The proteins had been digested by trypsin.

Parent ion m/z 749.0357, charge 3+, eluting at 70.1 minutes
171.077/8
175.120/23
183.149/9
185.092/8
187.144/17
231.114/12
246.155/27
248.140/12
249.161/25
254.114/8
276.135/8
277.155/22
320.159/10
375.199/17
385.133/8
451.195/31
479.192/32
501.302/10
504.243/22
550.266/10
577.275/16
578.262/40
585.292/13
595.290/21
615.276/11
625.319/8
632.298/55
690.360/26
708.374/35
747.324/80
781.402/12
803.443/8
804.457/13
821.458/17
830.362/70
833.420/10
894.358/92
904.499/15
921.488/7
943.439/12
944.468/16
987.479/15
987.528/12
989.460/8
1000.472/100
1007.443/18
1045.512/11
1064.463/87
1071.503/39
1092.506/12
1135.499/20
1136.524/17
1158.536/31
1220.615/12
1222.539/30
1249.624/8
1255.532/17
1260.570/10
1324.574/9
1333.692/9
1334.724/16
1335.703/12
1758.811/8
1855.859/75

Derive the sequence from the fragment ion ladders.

Precursor at m/z 749.0357 and 3+, hence neutral mass 2244.085 Da.

For the y series, read from the C-terminus and start from water plus a proton (19.018):
y1 175.120: +156.102 = R
y2 246.155: +71.035 = A
y3 375.199: +129.044 = E
y4 504.243: +129.044 = E
y5 632.298: +128.055 = Q
y6 747.324: +115.026 = D
y7 894.358: +147.034 = M(+15.99)
y8 1007.443: +113.085 = L/I
y9 1064.463: +57.020 = G
y10 1135.499: +71.036 = A
y11 1222.539: +87.040 = S
Gap between the last y ion and the whole peptide (MH+): 1022.55 = an unassigned stretch

Series: b; read from: N-terminus; start: a proton (1.007):
b2 276.135: +275.128 = a gap that could be F + Q, or K + M(+15.99)
b? 595.290: +319.155 = a gap that could be R + Y
b? 708.374: +113.084 = L/I
b? 821.458: +113.084 = L/I

Given the precursor mass, the b ion at 821.458 and the y ion at 1222.539 break bonds that are 202.10 apart: maybe T + T

So far the sequence reads <275.128><319.155>LL<202.10>SAGLM(+15.99)DQEEAR, with masses in place of the unread parts. L stands for leucine or isoleucine, which have the same mass.

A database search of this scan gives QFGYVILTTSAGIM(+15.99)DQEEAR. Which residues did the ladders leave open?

QF accounts for the 275.128 gap (calc. 275.127).
GYV accounts for the 319.155 gap (calc. 319.153).
TT accounts for the 202.10 gap (calc. 202.095).
Whole peptide: calculated 2244.073 Da, measured 2244.085.

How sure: near certain
Peak identities:
m/z 175.120: y1
m/z 246.155: y2
m/z 375.199: y3
m/z 504.243: y4
m/z 632.298: y5
m/z 747.324: y6
m/z 894.358: y7
m/z 1007.443: y8
m/z 1064.463: y9
m/z 1135.499: y10
m/z 1222.539: y11
m/z 276.135: b2
m/z 595.290: b5
m/z 708.374: b6
m/z 821.458: b7
m/z 615.276: y5-NH3
m/z 830.362: y7-CH4SO
m/z 1000.472: y9-CH4SO
m/z 1071.503: y10-CH4SO
m/z 1158.536: y11-CH4SO
m/z 479.192: b4-NH3
m/z 577.275: b5-H2O
m/z 578.262: b5-NH3
m/z 690.360: b6-H2O
m/z 803.443: b7-H2O
m/z 904.499: b8-H2O
m/z 1220.615: b12-H2O
m/z 1333.692: b13-H2O
m/z 1334.724: b13-NH3
m/z 248.140: a2
m/z 320.159: internal GYV